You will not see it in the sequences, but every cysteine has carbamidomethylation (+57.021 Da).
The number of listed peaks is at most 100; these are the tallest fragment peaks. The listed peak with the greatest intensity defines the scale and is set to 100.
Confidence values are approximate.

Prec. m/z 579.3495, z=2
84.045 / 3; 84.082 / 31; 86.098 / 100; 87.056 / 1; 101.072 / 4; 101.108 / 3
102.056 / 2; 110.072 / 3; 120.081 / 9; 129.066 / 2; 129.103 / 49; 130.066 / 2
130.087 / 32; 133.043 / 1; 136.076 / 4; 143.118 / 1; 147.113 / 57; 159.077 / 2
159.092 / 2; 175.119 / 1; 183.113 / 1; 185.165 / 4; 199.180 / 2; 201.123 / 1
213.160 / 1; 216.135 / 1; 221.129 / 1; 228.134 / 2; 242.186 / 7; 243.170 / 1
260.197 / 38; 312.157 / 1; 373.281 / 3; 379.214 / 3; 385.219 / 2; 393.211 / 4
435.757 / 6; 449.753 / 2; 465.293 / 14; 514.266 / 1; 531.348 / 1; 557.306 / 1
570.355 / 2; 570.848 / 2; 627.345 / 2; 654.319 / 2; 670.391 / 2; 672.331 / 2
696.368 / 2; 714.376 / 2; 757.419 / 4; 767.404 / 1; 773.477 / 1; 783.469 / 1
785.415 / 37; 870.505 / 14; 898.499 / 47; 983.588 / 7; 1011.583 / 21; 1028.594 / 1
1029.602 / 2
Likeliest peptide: IDREISAILK - firm
Elemental formula: C51H92N14O16
Theoretical neutral mass: 1156.6816 Da
Explained intensity: 88%
Cleavages seen: 8 of 9
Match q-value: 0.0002
Source protein: Carboxymethylenebutenolidase homolog (CMBL, Q96DG6)
Residues: 106-115
Observed mass: 1156.684 Da
Order not shown by the fragments: I1-D2
Peak annotations: immonium E-H2O at 84.045, immonium K-NH3 at 84.082, immonium L/I at 86.098, immonium K at 101.108, immonium E at 102.056, y1-H2O at 129.103, y1-NH3 at 130.087, y1 at 147.113, internal SA at 159.077, a2 at 201.123, y2-H2O at 242.186, y2-NH3 at 243.170, y2 at 260.197, y3 at 373.281, b3 at 385.219, b7²⁺ at 393.211, b8²⁺ at 449.753, y8²⁺ at 465.293, b4 at 514.266, y5 at 531.348, b5 at 627.345, b6-H2O at 696.368, b6 at 714.376, a7 at 757.419, b7-H2O at 767.404, y7 at 773.477, b7 at 785.415, a8 at 870.505, b8 at 898.499, a9 at 983.588, b9 at 1011.583

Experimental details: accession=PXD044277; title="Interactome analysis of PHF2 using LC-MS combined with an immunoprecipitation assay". In terms of species, the sample is from Homo sapiens. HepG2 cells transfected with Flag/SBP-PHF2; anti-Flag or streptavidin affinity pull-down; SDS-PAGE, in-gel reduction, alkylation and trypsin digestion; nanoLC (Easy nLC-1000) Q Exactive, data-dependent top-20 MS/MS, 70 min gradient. Conditions of this sample: strain: HepG2; material: cells; genotype: overexpression of Flag/SBP-tagged PHF2; extract: anti-Flag affinity pull-down; treatment: bait: Flag/SBP-PHF2. The protease used was trypsin. Fragmentation was carried out by HCD, with Q Exactive as the instrument.